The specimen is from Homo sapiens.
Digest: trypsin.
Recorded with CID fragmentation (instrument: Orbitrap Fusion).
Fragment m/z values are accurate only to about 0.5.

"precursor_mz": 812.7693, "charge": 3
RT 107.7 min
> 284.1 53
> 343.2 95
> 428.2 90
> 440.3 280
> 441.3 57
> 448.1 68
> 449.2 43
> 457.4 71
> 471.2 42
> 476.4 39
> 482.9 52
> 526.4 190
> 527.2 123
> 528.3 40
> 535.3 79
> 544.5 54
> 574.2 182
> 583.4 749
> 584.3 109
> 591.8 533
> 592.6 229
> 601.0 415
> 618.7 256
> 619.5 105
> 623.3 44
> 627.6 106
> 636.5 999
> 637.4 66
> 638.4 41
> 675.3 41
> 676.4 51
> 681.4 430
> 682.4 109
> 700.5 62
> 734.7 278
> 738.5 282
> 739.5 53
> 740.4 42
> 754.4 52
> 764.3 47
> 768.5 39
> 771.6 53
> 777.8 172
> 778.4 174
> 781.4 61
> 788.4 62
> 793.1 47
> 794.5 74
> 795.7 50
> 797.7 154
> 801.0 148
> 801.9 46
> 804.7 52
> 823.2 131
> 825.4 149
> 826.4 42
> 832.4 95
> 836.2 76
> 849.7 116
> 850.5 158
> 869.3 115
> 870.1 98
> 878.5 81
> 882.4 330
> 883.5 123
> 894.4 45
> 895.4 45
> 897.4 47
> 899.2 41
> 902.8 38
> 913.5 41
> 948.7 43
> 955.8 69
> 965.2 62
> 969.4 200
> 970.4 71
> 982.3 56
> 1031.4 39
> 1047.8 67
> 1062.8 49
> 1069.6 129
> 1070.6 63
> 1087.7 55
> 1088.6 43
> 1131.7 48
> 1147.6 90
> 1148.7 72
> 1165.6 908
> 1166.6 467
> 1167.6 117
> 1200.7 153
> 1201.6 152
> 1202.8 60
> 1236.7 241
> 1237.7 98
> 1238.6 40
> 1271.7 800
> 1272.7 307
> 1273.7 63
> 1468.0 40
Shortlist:
1. (tmt)-PLPTSSTSSLAPVSGSGPGPSPAR, 0.99
Mods: a TMT 6/10/11-plex tag on the N-terminus; Chemical formula: C102[13C]4H175N28[15N]O36; Precursor error: +0.1 ppm; Bond coverage: 13 of 23; Protein's organism: Homo sapiens; Precursor neutral mass: 2435.286 Da; Order taken from the database: P1-L2, P3-T7, P12-V13, G19-S21, P22-A23
Peaks accounted for:
343.2,y3+
440.3,b2+
441.3,b2+ M+1
583.4,y13++
584.3,y6+
601.0,b10++
618.7,y14++
636.5,b11++
675.3,y15++
681.4,y7+
682.4,y7+ M+1
734.7,b13++
738.5,y8+
739.5,y8+ M+1
778.4,b14++
794.5,b6-H2O+
797.7,b15-H2O++
825.4,y9+
826.4,y9+ M+1
878.5,b17++
882.4,y10+
883.5,y10+ M+1
913.5,b7+
969.4,y11+
970.4,y11+ M+1
1069.6,b9-H2O+
1070.6,b9-H2O+ M+1
1087.7,b9+
1088.6,b9+ M+1
1131.7,b23++
1147.6,y13-H2O+
1148.7,y13-H2O+ M+1
1165.6,y13+
1166.6,y13+ M+1
1200.7,b10+
1236.7,y14+
1237.7,y14+ M+1
1271.7,b11+
1272.7,b11+ M+1
1468.0,b13+